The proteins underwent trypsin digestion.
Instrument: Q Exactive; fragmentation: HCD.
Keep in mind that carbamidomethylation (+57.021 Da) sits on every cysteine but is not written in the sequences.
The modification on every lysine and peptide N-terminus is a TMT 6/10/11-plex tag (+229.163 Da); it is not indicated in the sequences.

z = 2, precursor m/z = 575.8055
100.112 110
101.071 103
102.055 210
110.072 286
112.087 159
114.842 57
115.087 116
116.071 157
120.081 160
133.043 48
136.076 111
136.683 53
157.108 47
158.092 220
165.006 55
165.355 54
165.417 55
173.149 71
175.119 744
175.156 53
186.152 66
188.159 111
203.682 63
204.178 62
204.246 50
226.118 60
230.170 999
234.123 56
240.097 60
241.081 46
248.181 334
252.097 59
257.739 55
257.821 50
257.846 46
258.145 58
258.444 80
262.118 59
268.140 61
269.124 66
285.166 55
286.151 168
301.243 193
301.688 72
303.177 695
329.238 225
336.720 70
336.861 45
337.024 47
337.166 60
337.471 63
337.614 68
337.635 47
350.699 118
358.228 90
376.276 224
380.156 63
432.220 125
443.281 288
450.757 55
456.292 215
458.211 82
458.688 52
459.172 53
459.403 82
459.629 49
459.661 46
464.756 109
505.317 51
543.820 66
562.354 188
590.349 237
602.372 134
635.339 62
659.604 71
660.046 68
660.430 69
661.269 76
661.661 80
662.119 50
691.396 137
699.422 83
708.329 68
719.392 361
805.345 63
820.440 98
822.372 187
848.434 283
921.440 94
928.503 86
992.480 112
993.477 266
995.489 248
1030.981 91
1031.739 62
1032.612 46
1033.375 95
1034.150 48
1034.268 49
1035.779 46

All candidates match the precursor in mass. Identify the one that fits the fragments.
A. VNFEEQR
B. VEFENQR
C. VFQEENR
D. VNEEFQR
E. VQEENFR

Answer: A (VNFEEQR). Per candidate, the matched b and y ions number 10 for A, 5 for B, 3 for C, 7 for D and 3 for E.

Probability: 0.99
Fragment matches: 175.119: y1; 303.177: y2; 432.220: y3; 708.329: y5; 822.372: y6; 329.238: b1; 443.281: b2; 590.349: b3; 719.392: b4; 848.434: b5; 157.108: y1-H2O; 158.092: y1-NH3; 285.166: y2-H2O; 286.151: y2-NH3; 805.345: y6-NH3; 301.243: a1; 562.354: a3; 691.396: a4; 820.440: a5; 101.071: immonium Q; 102.055: immonium E; 112.087: immonium R-NH3; 120.081: immonium F; 230.170: tag ion